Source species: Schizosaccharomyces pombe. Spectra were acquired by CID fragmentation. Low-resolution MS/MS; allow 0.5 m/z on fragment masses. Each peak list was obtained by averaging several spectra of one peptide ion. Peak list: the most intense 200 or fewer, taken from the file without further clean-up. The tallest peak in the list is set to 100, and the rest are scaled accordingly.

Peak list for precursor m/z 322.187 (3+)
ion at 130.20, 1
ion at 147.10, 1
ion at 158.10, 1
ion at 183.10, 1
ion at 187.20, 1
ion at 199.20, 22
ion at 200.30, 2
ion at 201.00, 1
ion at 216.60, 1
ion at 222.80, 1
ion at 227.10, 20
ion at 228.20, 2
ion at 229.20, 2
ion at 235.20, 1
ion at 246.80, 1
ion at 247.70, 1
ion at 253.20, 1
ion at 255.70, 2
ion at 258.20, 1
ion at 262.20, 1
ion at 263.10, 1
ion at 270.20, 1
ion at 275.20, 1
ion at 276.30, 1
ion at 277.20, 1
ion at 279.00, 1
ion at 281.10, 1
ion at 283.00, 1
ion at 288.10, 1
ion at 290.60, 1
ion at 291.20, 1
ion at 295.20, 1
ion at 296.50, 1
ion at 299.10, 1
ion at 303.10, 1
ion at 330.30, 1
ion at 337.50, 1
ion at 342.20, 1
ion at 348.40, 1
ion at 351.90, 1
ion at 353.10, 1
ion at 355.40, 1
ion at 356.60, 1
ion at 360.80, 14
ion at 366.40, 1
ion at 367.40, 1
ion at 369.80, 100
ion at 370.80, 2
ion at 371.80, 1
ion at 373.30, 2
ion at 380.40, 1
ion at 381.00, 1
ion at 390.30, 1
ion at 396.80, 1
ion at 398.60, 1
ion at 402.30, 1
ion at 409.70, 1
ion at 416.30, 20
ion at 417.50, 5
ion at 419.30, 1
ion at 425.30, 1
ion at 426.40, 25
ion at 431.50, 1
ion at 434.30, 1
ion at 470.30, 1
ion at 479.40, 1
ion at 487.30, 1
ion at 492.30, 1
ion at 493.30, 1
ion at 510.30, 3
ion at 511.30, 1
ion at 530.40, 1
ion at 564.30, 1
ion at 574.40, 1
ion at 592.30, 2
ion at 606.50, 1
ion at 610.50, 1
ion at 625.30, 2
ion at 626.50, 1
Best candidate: LLIDHPEK - firm
Chemical formula: C44H73N11O13
Intensity explained: 76%
Bonds covered: 5 of 7
Protein's organism: Schizosaccharomyces pombe
Residues whose order the peaks leave open: P6-K8
Matched peaks: y3 373.30, y4 510.30, y5 625.30, y6^2+ 369.80, y7^2+ 426.40, b2 227.10, y6-18^2+ 360.80, a2 199.20, y4 iso1 511.30